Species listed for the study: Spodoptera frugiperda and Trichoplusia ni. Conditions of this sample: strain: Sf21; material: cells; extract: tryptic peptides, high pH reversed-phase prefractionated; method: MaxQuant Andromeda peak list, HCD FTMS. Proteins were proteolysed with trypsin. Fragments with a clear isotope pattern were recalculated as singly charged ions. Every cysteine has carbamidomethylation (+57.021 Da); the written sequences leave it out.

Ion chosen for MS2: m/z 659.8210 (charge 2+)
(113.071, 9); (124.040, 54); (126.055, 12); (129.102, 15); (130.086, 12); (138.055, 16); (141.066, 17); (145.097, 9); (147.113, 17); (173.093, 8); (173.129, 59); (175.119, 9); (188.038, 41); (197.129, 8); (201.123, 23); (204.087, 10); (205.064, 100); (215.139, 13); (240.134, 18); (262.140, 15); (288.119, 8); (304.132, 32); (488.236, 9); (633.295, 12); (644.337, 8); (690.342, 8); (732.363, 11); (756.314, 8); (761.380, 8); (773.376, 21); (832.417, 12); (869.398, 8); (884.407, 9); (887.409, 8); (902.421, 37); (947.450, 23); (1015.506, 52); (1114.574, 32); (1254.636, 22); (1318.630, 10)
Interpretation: GM(ox)VLEERPEDK
Assignment confidence: 99%
Next best: none found
Chemical formula: C54H91N15O21S
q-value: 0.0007
Precursor neutral mass: 1317.627 Da
Annotated peaks: 129.102 = y1-H2O, 130.086 = y1-NH3, 141.066 = b2-CH4SO, 147.113 = y1, 205.064 = b2, 240.134 = b3-CH4SO, 262.140 = y2, 304.132 = b3, 488.236 = y4, 644.337 = y5, 773.376 = y6, 884.407 = y7-H2O, 902.421 = y7, 1015.506 = y8, 1114.574 = y9, 1318.630 = parent